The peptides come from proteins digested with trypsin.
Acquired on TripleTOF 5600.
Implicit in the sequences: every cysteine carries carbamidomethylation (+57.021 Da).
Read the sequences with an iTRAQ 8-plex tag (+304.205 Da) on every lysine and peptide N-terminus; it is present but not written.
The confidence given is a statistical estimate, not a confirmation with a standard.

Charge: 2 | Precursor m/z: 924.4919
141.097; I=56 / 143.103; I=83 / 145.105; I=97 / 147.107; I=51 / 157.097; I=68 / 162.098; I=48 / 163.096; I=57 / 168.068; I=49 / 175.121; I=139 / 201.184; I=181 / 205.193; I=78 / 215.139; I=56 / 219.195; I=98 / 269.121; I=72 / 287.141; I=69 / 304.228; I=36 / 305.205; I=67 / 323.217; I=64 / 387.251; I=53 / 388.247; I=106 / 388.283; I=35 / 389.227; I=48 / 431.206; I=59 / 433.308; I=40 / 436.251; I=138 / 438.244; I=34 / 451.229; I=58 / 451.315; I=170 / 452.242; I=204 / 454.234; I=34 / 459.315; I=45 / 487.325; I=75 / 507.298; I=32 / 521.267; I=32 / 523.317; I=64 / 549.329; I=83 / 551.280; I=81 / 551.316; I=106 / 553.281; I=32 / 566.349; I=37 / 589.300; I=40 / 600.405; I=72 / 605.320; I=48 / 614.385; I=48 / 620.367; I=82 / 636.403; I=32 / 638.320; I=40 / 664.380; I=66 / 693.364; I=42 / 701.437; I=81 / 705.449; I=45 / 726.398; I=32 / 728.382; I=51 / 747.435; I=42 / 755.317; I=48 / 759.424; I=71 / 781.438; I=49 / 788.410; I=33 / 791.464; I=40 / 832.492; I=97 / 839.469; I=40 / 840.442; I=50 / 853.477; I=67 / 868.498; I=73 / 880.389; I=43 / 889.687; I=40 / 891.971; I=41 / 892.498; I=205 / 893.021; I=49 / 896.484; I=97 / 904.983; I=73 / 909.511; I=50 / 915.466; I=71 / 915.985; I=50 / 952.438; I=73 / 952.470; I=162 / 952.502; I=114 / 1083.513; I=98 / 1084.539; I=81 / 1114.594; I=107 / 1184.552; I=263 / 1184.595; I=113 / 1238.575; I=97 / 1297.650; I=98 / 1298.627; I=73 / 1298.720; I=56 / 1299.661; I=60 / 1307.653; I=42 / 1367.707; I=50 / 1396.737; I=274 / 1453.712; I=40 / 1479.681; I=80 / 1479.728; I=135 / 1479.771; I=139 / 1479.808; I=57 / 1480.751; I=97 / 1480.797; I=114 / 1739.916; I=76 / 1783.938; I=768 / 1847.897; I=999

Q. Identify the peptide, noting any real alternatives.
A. M(ox)VLTMPSYTSLER, probability 0.99

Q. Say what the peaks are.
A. 175.12 -> y1 | 452.24 -> b1 | 523.32 -> a2 | 551.32 -> b2 | 600.41 -> b3-CH4SO | 605.32 -> y5 | 636.40 -> a3 | 747.44 -> b4-H2O | 832.49 -> b5-CH4SO | 896.48 -> b5 | 915.47 -> prec-H2O++ | 915.99 -> prec-NH3++ | 952.47 -> y8 | 1083.51 -> y9 | 1184.55 -> y10 | 1297.65 -> y11 | 1367.71 -> b10-CH4SO | 1396.74 -> y12 | 1480.80 -> b11-CH4SO

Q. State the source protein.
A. Cysteine synthase (Ahy_B04g072149, A0A444ZMJ6), residues 148 to 160; number of other genes with the same peptide: 1.